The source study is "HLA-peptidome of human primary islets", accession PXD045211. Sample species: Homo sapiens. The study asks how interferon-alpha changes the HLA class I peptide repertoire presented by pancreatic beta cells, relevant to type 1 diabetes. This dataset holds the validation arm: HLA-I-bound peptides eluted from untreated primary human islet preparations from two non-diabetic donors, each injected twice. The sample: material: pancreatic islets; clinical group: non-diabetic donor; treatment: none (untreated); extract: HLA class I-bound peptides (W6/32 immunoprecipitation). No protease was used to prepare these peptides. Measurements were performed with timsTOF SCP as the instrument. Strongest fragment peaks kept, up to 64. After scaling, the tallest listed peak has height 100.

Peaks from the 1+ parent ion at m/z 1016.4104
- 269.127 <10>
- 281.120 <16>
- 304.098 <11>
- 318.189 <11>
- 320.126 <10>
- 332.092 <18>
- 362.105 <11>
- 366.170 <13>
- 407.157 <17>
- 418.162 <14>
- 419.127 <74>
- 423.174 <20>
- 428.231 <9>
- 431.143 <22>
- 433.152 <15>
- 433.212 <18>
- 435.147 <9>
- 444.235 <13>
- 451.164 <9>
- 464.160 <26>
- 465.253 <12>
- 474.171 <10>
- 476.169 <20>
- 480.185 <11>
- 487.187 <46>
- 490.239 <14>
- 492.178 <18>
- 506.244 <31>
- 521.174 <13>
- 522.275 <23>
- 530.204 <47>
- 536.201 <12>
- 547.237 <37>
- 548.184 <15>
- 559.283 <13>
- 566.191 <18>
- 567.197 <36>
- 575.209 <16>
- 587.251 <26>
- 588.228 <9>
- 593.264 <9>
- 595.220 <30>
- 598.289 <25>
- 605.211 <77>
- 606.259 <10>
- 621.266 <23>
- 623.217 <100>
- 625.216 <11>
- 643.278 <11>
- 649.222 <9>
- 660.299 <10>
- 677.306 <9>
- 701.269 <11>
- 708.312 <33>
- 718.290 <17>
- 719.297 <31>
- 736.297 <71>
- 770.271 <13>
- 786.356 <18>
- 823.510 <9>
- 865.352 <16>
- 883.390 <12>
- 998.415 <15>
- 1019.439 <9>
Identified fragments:
y_2 +FD 281.120
y_5 +FGL 598.289
y_7 +MG 786.356
b_3 +DDM 362.105
b_4 +G 419.127
b_5 +F 566.191
b_6 +G 623.217
b_7 +L 736.297
b_8 +F 883.390
y_4-H2O 433.212
b_5-H2O 548.184
b_6-H2O 605.211
b_7-H2O 718.290
b_8-H2O 865.352
a_6 595.220
a_7 708.312
precursor-H2O 998.415
internal-DMG 304.098
internal-FGL 318.189
internal-DMGF 451.164
internal-FGLF 465.253
Match: DDMGFGLFD
Certainty: confident
Modified residues: none | Formula: C45H61N9O16S | Precursor error: +7.3 ppm | Explained intensity: 45% | Cleavages seen: 7 of 8 | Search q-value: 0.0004 | Measured neutral mass: 1015.403 Da | Residues the ladder does not order: none